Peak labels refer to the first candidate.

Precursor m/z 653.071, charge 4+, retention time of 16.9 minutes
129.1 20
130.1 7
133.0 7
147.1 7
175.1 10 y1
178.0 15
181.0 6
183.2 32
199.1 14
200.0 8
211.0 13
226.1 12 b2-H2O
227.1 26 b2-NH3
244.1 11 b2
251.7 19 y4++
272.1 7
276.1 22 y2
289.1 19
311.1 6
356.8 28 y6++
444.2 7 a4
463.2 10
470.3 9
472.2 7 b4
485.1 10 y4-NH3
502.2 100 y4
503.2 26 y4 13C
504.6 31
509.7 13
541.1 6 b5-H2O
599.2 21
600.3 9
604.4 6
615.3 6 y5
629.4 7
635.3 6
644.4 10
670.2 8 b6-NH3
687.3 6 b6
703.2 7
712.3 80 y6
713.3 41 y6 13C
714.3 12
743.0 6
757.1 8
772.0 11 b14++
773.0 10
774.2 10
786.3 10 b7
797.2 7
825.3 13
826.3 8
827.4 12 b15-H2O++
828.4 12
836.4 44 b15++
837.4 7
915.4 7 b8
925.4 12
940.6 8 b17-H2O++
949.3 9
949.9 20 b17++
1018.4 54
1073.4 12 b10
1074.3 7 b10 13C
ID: DKVESQVESAPKEDEPEPLPETR
Est. probability: 99%
Modified residues: none
Elemental formula: C110H177N29O44
Calculated monoisotopic mass: 2608.2504 Da
Cleavages seen: 13 of 22
Protein's organism: Drosophila melanogaster
Precursor neutral mass: 2608.255 Da

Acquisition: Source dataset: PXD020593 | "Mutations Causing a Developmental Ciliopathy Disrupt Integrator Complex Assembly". The study's record names Drosophila melanogaster and Homo sapiens. The sample: strain: S2. Digestion was done with trypsin. Acquisition was done on Orbitrap Fusion. Fragments were measured at unit resolution, so match them within 0.5 m/z.